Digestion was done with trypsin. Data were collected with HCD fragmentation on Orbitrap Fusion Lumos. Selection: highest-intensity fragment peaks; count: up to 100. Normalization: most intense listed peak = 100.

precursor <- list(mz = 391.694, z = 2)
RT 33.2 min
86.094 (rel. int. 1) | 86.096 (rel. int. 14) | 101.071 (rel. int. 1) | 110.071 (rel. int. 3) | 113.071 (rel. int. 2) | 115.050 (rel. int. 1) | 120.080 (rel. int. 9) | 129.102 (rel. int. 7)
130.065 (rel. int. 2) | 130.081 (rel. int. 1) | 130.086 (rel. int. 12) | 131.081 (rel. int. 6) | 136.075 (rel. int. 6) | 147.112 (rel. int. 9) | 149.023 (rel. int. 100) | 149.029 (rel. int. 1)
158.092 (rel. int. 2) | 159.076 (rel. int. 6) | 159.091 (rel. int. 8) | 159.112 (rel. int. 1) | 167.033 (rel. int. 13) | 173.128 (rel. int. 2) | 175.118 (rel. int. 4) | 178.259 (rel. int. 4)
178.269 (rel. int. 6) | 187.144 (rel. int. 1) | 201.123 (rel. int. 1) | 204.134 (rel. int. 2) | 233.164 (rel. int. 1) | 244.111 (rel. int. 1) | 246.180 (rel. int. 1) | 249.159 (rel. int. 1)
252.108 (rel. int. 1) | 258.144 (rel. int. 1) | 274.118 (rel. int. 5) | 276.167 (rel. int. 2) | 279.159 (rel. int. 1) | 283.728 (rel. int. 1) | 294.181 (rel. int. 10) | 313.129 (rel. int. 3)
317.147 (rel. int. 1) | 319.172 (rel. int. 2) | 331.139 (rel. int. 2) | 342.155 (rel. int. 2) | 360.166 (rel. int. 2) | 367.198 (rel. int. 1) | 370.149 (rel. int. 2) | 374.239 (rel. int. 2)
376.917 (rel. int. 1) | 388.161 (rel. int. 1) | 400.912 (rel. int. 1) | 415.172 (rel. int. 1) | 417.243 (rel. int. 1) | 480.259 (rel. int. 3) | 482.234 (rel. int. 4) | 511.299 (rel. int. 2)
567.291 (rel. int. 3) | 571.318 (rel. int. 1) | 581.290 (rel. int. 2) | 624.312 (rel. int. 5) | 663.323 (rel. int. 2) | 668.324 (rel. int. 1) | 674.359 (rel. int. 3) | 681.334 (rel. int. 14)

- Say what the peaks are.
  147.112: y(1), 294.181: y(2), 480.259: y(3), 567.291: y(4), 624.312: y(5), 681.334: y(6), 159.076: b(2), 129.102: y(1)-18, 130.086: y(1)-17, 276.167: y(2)-18, 663.323: y(6)-18, 131.081: a(2), 313.129: GSW-18 internal, 331.139: GSW internal, 388.161: GGSW internal, 120.080: F immonium, 159.091: W immonium

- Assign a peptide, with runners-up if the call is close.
  TGGSWFK (confident)

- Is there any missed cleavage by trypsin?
  No.

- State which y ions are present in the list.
  y1, y2, y3, y4, y5 and y6.

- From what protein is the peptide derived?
  Sodium/potassium-transporting ATPase subunit beta (ATP1B1, A0A096MRZ6, Papio anubis), residues 28 to 34.